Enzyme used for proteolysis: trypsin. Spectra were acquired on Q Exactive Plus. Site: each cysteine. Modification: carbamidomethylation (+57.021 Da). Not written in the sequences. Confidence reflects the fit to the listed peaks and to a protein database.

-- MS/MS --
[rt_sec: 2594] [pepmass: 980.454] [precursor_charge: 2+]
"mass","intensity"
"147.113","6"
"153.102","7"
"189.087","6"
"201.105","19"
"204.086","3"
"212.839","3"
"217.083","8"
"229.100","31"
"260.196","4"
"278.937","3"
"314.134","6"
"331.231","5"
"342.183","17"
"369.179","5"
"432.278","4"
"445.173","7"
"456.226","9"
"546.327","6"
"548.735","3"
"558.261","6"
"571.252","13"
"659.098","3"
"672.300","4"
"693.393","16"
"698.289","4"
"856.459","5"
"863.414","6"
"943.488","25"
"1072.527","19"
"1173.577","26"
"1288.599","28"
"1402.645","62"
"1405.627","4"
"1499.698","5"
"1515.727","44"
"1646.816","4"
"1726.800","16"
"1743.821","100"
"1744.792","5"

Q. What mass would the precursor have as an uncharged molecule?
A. M = (m/z − 1.00728) × 2 = 1958.893 Da.

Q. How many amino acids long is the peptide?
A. 17 residues.

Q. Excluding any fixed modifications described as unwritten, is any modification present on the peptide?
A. Nope.

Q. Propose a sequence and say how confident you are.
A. {"SEPMLNDTESYFNTAIK": 0.99}

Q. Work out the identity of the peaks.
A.
147.11 → y1
260.20 → y2
331.23 → y3
432.28 → y4
546.33 → y5
693.39 → y6
856.46 → y7
943.49 → y8
1072.53 → y9
1173.58 → y10
1288.60 → y11
1402.65 → y12
1515.73 → y13
1743.82 → y15
217.08 → b2
314.13 → b3
445.17 → b4
558.26 → b5
672.30 → b6
1726.80 → y15-NH3
863.41 → y15-H2O++
189.09 → a2
201.11 → PM-CO internal
229.10 → PM internal
342.18 → PML internal
456.23 → PMLN internal
571.25 → PMLND internal

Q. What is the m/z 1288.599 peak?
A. The signal at m/z 1288.599 corresponds to y11, namely the last 11 residues (DTESYFNTAIK), charge 1+.

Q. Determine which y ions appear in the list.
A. y1, y2, y3, y4, y5, y6, y7, y8, y9, y10, y11, y12, y13 and y15.

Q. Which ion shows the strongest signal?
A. Peak m/z 1743.821 -> y15: the last 15 residues (PMLNDTESYFNTAIK), charge 1+.

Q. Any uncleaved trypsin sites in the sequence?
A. No site was missed.